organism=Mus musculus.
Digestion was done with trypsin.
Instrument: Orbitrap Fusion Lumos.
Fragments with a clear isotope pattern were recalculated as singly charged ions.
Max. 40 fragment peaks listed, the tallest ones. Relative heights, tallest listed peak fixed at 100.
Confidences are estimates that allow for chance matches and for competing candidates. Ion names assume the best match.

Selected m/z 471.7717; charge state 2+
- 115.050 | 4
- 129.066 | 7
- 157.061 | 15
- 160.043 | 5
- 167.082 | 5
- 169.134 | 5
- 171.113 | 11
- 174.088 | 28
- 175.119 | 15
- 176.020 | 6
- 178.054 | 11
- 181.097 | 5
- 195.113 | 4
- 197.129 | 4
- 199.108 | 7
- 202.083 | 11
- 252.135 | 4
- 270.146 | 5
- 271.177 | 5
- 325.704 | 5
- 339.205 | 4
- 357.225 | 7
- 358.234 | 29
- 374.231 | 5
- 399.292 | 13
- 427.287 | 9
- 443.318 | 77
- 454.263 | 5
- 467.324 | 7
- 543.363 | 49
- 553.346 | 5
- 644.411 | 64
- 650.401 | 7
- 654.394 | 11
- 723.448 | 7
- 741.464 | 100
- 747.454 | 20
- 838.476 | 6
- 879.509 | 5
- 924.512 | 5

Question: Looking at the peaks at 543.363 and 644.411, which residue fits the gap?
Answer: The match is threonine (T): gap 101.048, residue mass 101.048.

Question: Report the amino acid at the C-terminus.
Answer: Residue: arginine (R).

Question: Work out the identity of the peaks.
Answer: 175.119: y1 +R; 543.363: y5; 644.411: y6 +T; 741.464: y7 +P; 202.083: b2 +NS; 271.177: y2-NH3; 723.448: y7-H2O; 174.088: a2; 171.113: PT-CO internal; 181.097: PT-H2O internal; 199.108: PT internal; 252.135: PTA-H2O internal; 270.146: PTA internal

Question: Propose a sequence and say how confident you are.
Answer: NSPTALALR (99%)